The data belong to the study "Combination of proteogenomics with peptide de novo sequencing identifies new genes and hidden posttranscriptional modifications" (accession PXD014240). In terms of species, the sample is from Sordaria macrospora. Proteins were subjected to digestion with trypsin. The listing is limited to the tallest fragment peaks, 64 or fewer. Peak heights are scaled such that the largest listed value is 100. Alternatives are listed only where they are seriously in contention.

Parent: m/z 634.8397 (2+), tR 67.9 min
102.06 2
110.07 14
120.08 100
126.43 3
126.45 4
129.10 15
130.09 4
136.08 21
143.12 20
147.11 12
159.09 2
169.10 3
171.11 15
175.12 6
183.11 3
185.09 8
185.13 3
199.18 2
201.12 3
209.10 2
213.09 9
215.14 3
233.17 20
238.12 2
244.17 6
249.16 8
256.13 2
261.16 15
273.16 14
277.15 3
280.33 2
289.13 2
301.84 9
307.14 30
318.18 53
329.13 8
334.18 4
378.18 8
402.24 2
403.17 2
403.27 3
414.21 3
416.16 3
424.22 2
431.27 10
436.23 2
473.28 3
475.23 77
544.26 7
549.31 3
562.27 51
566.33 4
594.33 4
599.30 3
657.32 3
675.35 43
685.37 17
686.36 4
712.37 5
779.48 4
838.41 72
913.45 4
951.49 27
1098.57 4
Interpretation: GLFLYLSPAC(+57.02)K
Chance of being right: 0.99
Formula: C60H93N13O15S; Monoisotopic mass: 1267.6635 Da; Cleavages seen: 9 of 10; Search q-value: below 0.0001
Assigned peaks: 120.08 [imm(F)] | 129.10 [y1-H2O] | 130.09 [y1-NH3] | 136.08 [imm(Y)] | 143.12 [a2] | 147.11 [y1] | 169.10 [internal PA] | 171.11 [b2] | 183.11 [internal LS-H2O] | 185.09 [internal SP] | 201.12 [internal LS] | 233.17 [internal LF-CO] | 238.12 [internal SPA-H2O] | 249.16 [internal LY-CO] | 256.13 [internal SPA] | 261.16 [internal LF] | 277.15 [internal LY] | 307.14 [y2] | 318.18 [b3] | 329.13 [internal PAC(+57.02)] | 378.18 [y3] | 403.27 [a4] | 416.16 [internal SPAC(+57.02)] | 424.22 [internal FLY] | 431.27 [b4] | 475.23 [y4] | 544.26 [y5-H2O] | 562.27 [y5] | 566.33 [a5] | 594.33 [b5] | 675.35 [y6] | 838.41 [y7] | 951.49 [y8] | 1098.57 [y9]